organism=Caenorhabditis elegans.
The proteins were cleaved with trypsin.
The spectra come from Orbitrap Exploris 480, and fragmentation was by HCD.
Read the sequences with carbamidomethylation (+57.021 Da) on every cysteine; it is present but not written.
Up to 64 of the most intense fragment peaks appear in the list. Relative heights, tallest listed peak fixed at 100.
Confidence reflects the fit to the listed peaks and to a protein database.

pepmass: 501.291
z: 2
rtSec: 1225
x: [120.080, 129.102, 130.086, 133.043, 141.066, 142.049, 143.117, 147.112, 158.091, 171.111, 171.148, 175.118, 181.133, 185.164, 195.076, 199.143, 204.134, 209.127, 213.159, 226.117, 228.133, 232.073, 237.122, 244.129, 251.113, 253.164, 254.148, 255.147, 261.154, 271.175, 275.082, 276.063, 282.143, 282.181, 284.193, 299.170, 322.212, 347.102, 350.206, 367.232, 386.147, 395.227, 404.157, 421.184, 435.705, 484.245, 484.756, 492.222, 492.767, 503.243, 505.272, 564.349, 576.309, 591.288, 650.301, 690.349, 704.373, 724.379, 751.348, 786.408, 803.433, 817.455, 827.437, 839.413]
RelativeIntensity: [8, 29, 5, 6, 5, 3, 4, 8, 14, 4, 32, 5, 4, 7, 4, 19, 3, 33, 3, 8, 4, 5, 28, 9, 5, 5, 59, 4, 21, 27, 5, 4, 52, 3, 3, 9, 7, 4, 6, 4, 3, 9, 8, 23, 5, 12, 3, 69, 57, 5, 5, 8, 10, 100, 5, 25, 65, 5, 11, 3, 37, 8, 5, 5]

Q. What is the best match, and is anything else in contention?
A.
1) VVLNASSGVR (prob. 99%)

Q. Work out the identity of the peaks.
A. y1 +R (175.118), y5 (505.272), y6 +A (576.309), y7 +N (690.349), y8 +L (803.433), b2 +VV (199.143), y1-NH3 (158.091), y8-NH3 (786.408), b2-H2O (181.133), a2 (171.148)

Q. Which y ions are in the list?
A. y1, y5, y6, y7 and y8.

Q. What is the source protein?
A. PH domain-containing protein (CELE_M03C11.3, H2FLG5), residues 411 to 420.